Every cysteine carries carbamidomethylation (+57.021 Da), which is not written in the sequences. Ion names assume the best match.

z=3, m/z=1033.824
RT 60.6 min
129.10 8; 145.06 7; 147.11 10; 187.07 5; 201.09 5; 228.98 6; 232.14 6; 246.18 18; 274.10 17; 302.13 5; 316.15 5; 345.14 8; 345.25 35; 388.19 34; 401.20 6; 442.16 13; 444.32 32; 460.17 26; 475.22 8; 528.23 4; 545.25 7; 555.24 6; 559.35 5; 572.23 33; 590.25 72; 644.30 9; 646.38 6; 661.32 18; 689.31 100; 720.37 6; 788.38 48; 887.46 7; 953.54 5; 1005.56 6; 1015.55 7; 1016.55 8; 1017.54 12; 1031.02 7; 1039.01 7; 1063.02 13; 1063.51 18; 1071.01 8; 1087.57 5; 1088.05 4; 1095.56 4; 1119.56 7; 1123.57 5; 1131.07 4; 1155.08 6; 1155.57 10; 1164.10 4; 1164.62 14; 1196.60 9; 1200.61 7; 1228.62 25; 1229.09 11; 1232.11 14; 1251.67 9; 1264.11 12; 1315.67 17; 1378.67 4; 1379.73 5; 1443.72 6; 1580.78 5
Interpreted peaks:
mz,ion
460.17,b5
1228.62,y11
1063.51,y19^2 iso1
274.10,b3
1315.67,y12
1232.11,y23-CH4SO^2
442.16,b5-H2O
1063.02,y19^2
1017.54,y9
1264.11,y23^2
1155.57,y21^2 iso1
1251.67,y12-CH4SO
644.30,b7
345.14,b4
475.22,internal VVEM[Oxidation]
145.06,b2
1119.56,y20^2
1031.02,y19-CH4SO^2
720.37,y6
1443.72,y13
1155.08,y21^2
555.24,b6-H2O
232.14,y2
953.54,y9-CH4SO
1580.78,y14
1379.73,y13-CH4SO
Candidates, best first: {"SGEADIAM[Oxidation]AIGVEQMHQSPNPTVVEM[Oxidation]IGR": "high, 98%"}
Modified residues: oxidation on M8 and oxidation on M26
Formula: C128H211N37O46S3
Monoisotopic mass: 3098.4471 Da
Share of listed intensity explained: 33%
Cleavages seen: 16 of 28
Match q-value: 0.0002

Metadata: Sample conditions: organism: Metallosphaera javensis; material: whole cells; treatment: none (host monoculture). The protease used was trypsin. Data were collected with HCD fragmentation on Orbitrap Exploris 480.